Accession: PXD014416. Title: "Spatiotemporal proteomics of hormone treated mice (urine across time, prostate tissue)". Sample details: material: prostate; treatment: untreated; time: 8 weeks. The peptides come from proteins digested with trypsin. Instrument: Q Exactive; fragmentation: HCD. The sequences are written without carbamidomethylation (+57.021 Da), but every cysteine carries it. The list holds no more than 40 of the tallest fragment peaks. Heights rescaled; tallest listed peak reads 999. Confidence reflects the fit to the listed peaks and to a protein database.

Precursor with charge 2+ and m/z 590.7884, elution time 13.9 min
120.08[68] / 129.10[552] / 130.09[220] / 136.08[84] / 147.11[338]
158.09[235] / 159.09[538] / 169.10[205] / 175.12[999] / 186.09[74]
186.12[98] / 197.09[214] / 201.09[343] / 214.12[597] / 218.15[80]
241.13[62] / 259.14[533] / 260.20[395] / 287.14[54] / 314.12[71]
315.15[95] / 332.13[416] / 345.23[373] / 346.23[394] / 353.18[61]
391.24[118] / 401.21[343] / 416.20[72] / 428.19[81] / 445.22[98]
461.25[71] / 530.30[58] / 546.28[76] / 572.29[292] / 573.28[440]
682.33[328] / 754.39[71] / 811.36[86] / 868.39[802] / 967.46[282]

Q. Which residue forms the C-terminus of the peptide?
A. Arginine (R).

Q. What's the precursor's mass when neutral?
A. Taking the proton mass 1.00728 off the m/z and then multiplying by 2 gives 1179.562 Da.

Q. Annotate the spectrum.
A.
158.09	y1-NH3
175.12	y1
186.12	a2
197.09	b2-NH3
214.12	b2
287.14	y2-NH3
353.18	b4-NH3
401.21	y3
682.33	y6
811.36	y7
868.39	y8
967.46	y9

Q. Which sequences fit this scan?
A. VNVGEGSHPER - secure, 99%

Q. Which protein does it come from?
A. Filamin-C (Flnc, Q8VHX6), residues 757 to 767.